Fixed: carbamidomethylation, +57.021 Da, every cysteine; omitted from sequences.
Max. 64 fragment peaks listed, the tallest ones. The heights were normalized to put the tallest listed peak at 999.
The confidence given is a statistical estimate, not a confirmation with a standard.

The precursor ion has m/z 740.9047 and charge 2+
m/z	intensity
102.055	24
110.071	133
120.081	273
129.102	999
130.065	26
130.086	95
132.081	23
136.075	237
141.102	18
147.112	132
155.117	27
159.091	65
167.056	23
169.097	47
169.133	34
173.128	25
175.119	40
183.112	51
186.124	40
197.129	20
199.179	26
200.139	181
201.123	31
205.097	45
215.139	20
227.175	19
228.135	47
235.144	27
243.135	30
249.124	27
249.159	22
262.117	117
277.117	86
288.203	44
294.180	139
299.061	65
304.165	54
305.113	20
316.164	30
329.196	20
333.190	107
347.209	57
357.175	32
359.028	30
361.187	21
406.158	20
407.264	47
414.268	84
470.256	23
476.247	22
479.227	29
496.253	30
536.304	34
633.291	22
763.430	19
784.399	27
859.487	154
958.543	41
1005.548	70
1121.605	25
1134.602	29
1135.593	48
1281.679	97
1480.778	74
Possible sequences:
  AKFEELNIELFK: near certain, 99%
Modifications: none | Monoisotopic mass: 1479.7973 Da | Bonds covered: 8 of 11 | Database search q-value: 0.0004 | Measured neutral mass: 1479.795 Da | Order not shown by the fragments: A1-K2, E5-L6, N7-I8
Labelled peaks:
- y1-H2O, 129.102
- imm(F), 120.081
- b2, 200.139
- y7-NH3, 859.487
- y2, 294.180
- y1, 147.112
- y10, 1281.679
- y1-NH3, 130.086
- y8, 1005.548
- b3, 347.209
- b2-NH3, 183.112
- y3, 407.264
- y4, 536.304
- int ELN, 357.175
- y9, 1134.602
- imm(E), 102.055
- int ELNI, 470.256
- b4, 476.247
- int FEE, 406.158
- b3-H2O, 329.196
- y6, 763.430

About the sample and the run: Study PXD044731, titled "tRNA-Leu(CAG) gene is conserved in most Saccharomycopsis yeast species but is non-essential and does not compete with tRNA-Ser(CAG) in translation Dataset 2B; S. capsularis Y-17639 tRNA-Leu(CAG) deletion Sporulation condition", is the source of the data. Species: Saccharomycopsis capsularis. Recorded for this sample: strain: NRRL Y-17639; genotype: tRNA-Leu(CAG) deletion; material: cells; treatment: sporulation condition; medium: YM agar; time: 24 days at 25 °C. Proteolytic enzyme: trypsin. The mass spectrometer was Q Exactive. Note that fragments of known charge are reported as if singly charged.